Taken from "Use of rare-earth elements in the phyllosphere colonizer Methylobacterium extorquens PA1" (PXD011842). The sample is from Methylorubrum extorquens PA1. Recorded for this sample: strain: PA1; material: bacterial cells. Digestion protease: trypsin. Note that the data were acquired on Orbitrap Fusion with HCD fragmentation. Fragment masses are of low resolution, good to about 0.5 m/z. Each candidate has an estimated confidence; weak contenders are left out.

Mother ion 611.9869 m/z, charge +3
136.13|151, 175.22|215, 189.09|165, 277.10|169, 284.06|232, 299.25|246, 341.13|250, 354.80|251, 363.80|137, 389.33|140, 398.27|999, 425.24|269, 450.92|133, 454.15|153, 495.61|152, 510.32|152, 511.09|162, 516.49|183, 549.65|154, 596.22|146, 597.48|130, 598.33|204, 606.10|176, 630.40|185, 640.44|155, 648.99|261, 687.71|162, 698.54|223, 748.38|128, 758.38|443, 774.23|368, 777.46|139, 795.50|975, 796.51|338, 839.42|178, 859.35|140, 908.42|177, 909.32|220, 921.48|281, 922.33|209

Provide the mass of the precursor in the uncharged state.
1832.939 Da, calculated as (m/z − 1.00728) × 3.

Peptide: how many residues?
It contains 17 residues.

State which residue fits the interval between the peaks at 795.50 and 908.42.
Gap of 112.92 observed, consistent with residue mass 113.08 for leucine or isoleucine (L/I).

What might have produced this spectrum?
{"STVHIATESLPTHIGDR": 0.99}

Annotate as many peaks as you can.
ion	m/z
y1	175.22
b2	189.09
y5^2+	299.25
y7^2+	398.27
b4	425.24
y14^3+	516.49
y15^3+	549.65
y5	597.48
precursor-H2O^3+	606.10
y12^2+	648.99
y6	698.54
y14^2+	774.23
y7-H2O	777.46
y7	795.50
y7 isotope	796.51
b8	839.42
y8	908.42

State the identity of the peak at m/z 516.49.
The ion at m/z 516.49 is y14^3+, corresponding to the last 14 residues (HIATESLPTHIGDR), charge 3+.

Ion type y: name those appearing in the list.
y1, y5, y6, y7, y8, y12, y14 and y15.

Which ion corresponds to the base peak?
The signal at m/z 398.27 corresponds to y7^2+, namely the last 7 residues (PTHIGDR), charge 2+.